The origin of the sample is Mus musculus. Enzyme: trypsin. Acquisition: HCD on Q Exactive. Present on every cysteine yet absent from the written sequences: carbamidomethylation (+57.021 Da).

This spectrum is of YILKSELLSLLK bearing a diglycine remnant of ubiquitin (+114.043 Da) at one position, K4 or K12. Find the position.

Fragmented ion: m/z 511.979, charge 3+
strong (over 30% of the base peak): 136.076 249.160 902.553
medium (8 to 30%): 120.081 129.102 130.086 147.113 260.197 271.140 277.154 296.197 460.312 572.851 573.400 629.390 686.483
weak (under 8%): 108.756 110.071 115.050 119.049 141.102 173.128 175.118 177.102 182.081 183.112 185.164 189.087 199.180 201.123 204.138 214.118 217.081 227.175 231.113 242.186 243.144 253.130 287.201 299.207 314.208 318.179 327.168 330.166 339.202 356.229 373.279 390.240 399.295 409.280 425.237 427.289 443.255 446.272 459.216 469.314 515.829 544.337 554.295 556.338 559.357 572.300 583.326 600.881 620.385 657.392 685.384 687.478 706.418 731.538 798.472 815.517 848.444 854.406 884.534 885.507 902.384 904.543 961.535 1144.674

Localization to K4 is in line with y4 at 460.312, y5 at 573.400 and y8 at 902.553; localization to K12 is not. Position of the modification: K4. Written out: YILK[GG]SELLSLLK.

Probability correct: 99%
Fragment ions: [(129.102, "y1-H2O"), (130.086, "y1-NH3"), (136.076, "imm(Y)"), (147.113, "y1"), (173.128, "internal LS-CO"), (183.112, "internal LS-H2O"), (189.087, "internal SE-CO"), (199.180, "internal IL-CO"), (201.123, "internal LS"), (217.081, "internal SE"), (227.175, "internal IL"), (242.186, "y2-H2O"), (249.160, "a2"), (260.197, "y2"), (277.154, "b2"), (287.201, "y5++"), (296.197, "internal LLS-H2O"), (314.208, "internal LLS"), (330.166, "internal SEL"), (356.229, "internal LK[GG]"), (373.279, "y3"), (390.240, "b3"), (427.289, "internal LLSL"), (459.216, "internal K[GG]SE"), (460.312, "y4"), (469.314, "internal ILK[GG]"), (572.300, "internal LK[GG]SE"), (572.851, "y9++"), (573.400, "y5"), (620.385, "y10-H2O++"), (629.390, "y10++"), (686.483, "y6"), (815.517, "y7"), (848.444, "b6"), (884.534, "y8-H2O"), (902.553, "y8"), (961.535, "b7"), (1144.674, "y9")]